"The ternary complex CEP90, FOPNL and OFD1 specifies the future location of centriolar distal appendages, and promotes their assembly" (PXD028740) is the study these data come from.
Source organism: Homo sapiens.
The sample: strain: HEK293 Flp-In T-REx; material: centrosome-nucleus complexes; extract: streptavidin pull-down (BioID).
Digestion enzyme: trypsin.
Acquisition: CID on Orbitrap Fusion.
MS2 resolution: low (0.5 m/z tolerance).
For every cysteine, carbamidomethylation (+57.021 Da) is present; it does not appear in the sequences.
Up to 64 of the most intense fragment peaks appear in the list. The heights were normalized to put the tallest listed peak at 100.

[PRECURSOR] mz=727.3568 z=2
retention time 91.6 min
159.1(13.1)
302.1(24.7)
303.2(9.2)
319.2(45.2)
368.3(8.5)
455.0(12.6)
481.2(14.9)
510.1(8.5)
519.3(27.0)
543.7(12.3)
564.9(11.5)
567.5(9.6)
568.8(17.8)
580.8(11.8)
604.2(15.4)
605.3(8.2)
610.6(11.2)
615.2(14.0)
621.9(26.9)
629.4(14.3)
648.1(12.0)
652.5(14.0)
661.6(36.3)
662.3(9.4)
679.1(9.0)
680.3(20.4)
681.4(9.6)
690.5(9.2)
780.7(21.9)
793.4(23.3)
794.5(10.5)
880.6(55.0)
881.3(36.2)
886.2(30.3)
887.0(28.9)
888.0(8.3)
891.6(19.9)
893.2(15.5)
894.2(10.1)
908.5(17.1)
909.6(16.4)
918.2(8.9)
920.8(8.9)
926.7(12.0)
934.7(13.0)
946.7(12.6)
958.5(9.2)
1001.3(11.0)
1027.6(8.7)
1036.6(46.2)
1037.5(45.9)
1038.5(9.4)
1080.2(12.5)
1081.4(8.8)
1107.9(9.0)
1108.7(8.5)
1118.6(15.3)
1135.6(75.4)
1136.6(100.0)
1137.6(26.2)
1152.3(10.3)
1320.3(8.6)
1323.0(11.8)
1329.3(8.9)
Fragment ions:
y2 319.2
b6 680.3
b7 793.4
b8 908.5
b9 1036.6
b10 1135.6
b11^2+ 661.6
y2-NH3 302.1
b6-H2O 662.3
b10-NH3 1118.6
Imm-W 159.1
b6 M+1 681.4
b7 M+1 794.5
Best hit: VHNESILDQVWN
Confidence: confident
Elemental formula: C64H96N18O21
Monoisotopic mass: 1452.6997 Da
Mass error: -0.5 ppm
Matched intensity: 29%
Cleavages seen: 6 of 11
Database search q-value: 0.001
Protein: Cell growth-regulating nucleolar protein (LYAR, Q9NX58)
Residues: 124-135
Organism: Homo sapiens
Cleavage: one end was not made by the enzyme
Residues whose order the peaks leave open: V1-I6